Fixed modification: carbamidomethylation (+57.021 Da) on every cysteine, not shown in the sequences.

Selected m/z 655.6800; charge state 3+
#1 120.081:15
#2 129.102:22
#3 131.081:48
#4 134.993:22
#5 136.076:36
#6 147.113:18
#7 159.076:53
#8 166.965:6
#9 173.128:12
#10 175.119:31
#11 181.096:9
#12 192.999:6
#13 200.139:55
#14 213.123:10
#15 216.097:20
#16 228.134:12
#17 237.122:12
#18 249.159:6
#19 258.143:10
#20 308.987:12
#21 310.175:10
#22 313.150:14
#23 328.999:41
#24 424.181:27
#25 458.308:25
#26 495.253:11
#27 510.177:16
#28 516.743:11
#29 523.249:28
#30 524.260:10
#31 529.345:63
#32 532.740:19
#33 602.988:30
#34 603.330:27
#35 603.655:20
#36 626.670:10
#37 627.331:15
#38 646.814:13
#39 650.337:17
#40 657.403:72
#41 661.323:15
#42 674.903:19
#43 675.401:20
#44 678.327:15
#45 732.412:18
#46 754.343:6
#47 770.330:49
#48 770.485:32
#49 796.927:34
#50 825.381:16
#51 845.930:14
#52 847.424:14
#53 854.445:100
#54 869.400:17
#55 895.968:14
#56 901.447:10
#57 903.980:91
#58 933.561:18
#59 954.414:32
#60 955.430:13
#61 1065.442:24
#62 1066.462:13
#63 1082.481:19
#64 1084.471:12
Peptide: SAVDEDRKMYLQAAIVR
How sure: 99%
Mods: none; Molecular formula: C84H141N25O27S; Calculated monoisotopic mass: 1964.0149 Da; Matched intensity: 49%; Protein: Cullin-2 (CUL2, Q13617); Residues: 670-686; Protein's organism: Homo sapiens; Observed mass: 1964.018 Da
Fragment ions:
y14(2+): 854.45
y15(2+): 903.98
y6: 657.40
y5: 529.35
b2: 159.08
a2: 131.08
immonium Y: 136.08
y13(2+): 796.93
y7: 770.49
y1: 175.12
y15(3+): 602.99
y4: 458.31
y11(2+) iso1: 675.40
y11(2+): 674.90
y12(2+): 732.41
y8: 933.56
y14-17(2+): 845.93
b9(2+): 516.74
y16(3+): 626.67
b3: 258.14

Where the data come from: This sample is of Homo sapiens origin. The sample was digested using trypsin. Peptides were fragmented with HCD.